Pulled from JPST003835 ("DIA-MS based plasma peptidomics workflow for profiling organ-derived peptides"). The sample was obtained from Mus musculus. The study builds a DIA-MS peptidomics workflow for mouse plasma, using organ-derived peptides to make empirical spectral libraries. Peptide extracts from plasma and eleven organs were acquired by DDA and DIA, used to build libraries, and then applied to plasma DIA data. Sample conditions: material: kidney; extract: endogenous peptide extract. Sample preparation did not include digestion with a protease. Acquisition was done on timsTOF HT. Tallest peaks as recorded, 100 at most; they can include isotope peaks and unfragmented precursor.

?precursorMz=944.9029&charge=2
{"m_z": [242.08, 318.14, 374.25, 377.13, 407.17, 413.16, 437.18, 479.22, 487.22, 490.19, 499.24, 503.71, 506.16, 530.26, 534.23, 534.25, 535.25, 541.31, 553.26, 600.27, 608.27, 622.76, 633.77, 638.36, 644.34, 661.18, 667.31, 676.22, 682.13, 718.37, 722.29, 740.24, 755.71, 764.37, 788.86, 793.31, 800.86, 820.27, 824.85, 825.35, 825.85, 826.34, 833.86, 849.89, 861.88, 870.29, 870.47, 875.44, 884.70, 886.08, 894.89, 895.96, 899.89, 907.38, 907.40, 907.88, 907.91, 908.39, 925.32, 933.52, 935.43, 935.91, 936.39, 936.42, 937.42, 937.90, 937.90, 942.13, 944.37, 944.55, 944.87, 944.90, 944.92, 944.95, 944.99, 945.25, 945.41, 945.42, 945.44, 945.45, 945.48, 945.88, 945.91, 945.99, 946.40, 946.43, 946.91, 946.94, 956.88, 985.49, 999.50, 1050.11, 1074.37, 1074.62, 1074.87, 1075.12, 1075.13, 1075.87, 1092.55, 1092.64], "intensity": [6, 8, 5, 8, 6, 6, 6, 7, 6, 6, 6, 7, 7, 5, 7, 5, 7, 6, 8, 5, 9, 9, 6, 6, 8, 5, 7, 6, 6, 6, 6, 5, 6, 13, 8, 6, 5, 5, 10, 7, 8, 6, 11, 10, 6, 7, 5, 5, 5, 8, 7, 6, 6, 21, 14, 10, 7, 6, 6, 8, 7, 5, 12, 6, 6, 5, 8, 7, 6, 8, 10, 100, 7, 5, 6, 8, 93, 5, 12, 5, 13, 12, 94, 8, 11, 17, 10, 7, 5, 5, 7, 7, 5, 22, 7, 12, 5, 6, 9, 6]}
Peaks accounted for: 944.90 = prec^2, 907.38 = b19^2, 764.37 = y8, 936.39 = prec-NH3^2, 833.86 = b18^2, 907.88 = b19^2+i, 824.85 = b18-H2O^2, 1092.55 = y12, 608.27 = y7, 377.13 = b4, 825.85 = b18-H2O^2+2i, 506.16 = b5-H2O, 825.35 = b18-H2O^2+i, 479.22 = y6, 826.34 = b18-H2O^2+3i, 925.32 = b10, 908.39 = b19^2+2i, 740.24 = b7
Assignment: SSDSM[Oxidation]DTGAGSIREAGGAFG, 99%
Backbone bonds with an ion: 9 of 19
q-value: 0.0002
Neutral mass: 1887.791 Da